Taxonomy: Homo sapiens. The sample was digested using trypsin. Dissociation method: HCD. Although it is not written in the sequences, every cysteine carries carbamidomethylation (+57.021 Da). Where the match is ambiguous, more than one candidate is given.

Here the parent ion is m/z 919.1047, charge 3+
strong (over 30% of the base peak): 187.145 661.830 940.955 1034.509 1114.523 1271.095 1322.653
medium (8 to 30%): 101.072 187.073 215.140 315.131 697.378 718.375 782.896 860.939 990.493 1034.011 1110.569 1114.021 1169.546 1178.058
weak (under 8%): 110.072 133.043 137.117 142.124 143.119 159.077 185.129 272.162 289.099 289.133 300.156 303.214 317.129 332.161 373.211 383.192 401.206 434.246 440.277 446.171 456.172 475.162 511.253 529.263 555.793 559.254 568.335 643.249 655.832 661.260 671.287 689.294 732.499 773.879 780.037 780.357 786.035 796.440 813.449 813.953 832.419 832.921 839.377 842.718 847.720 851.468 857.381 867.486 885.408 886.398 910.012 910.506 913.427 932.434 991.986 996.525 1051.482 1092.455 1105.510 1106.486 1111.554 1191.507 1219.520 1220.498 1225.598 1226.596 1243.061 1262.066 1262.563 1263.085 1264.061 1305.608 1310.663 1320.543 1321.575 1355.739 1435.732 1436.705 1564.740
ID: TIGEQCSVCGVELPDNEAVEQHRK [confident]
Mods: only the fixed ones; Formula: C112H183N35O42S2; Error: +8.0 ppm; Explained intensity: 84%; Cleavages seen: 21 of 23; Protein match: Zinc finger and BTB domain-containing protein 16 (ZBTB16, Q05516); Position in protein: 401-424
Labelled peaks: immonium Q at 101.072; immonium H at 110.072; immonium C(cam) at 133.043; internal GE-CO at 159.077; internal GE at 187.073; a2 at 187.145; b2 at 215.140; b3 at 272.162; internal QC at 289.099; internal IGE at 300.156; y2 at 303.214; internal GEQ at 315.131; internal VCG at 317.129; a4 at 373.211; b4-H2O at 383.192; b4 at 401.206; y7 2+ at 434.246; y3 at 440.277; internal CGVE at 446.171; internal PDNE at 456.172; internal GEQC at 475.162; b5-H2O at 511.253; b5 at 529.263; y9 2+ at 555.793; y4 at 568.335; y11 2+ at 661.830; b6-H2O at 671.287; b6 at 689.294; y5 at 697.378; y12 2+ at 718.375; y13-H2O 2+ at 773.879; y13 2+ at 782.896; y6 at 796.440; y14 2+ at 832.419; y14 2+ iso1 at 832.921; y22 3+ at 847.720; b8-H2O at 857.381; y15 2+ at 860.939; y7 at 867.486; prec-NH3 3+ at 913.427; y16-NH3 2+ at 932.434; y16 2+ at 940.955; y17 2+ at 990.493; y8 at 996.525; y18 2+ at 1034.011; y18 2+ iso1 at 1034.509; b10 at 1092.455; y19-NH3 2+ at 1105.510; y9 at 1110.569; y19 2+ at 1114.021; y19 2+ iso1 at 1114.523; y20-NH3 2+ at 1169.546; y20 2+ at 1178.058; b11 at 1191.507; y10 at 1225.598; y22-H2O 2+ at 1262.066; y22-NH3 2+ at 1262.563; y22 2+ at 1271.095; y11-NH3 at 1305.608; b12 at 1320.543; y11 at 1322.653; y12 at 1435.732